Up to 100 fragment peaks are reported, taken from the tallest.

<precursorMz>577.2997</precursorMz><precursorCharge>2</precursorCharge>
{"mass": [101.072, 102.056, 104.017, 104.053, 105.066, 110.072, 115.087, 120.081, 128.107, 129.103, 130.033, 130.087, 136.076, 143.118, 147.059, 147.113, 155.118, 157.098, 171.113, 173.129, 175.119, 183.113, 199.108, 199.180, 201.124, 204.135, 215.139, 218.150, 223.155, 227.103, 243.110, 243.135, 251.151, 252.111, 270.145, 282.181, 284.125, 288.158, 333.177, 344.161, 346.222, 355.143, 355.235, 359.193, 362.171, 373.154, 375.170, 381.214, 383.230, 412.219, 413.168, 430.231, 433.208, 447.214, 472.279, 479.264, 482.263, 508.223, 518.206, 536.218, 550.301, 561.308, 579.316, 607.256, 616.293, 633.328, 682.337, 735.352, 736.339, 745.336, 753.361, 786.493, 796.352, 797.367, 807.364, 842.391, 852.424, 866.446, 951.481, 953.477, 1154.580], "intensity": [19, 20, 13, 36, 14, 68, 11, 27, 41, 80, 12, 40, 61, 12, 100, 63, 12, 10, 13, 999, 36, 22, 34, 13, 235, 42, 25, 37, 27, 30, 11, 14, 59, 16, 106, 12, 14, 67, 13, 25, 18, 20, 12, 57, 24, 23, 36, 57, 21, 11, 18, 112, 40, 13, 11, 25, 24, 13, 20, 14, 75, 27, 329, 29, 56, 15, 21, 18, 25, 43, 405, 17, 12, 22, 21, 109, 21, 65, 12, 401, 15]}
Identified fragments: y1-H2O at 129.103; y1-NH3 at 130.087; imm(Y) at 136.076; y1 at 147.113; internal-PT-CO at 171.113; a2 at 173.129; b2-H2O at 183.113; internal-PT at 199.108; b2 at 201.124; y2 at 218.150; b3-H2O at 270.145; b3 at 288.158; internal-PTY-H2O at 344.161; internal-C[Propionamide]PT-H2O at 355.143; internal-PTY at 362.171; internal-C[Propionamide]PT at 373.154; internal-SIC[Propionamide] at 375.170; y3 at 381.214; b4-H2O at 383.230; internal-PTYA at 433.208; y4 at 482.263; internal-C[Propionamide]PTY at 536.218; y5-H2O at 561.308; y5 at 579.316; y6-H2O at 735.352; y6-NH3 at 736.339; y6 at 753.361; y7 at 866.446; y8 at 953.477
Plausible peptides: {"SISIC[Propionamide]PTYAK": "75%"}

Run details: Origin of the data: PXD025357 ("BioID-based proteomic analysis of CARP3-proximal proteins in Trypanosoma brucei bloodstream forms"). Sample source (organism): Trypanosoma brucei. The sample: material: cells; time: bloodstream form. Proteins were digested with trypsin. The instrument used was Q Exactive. Peaks come from MaxQuant's processed lists, in which most multiply charged fragments are given as 1+.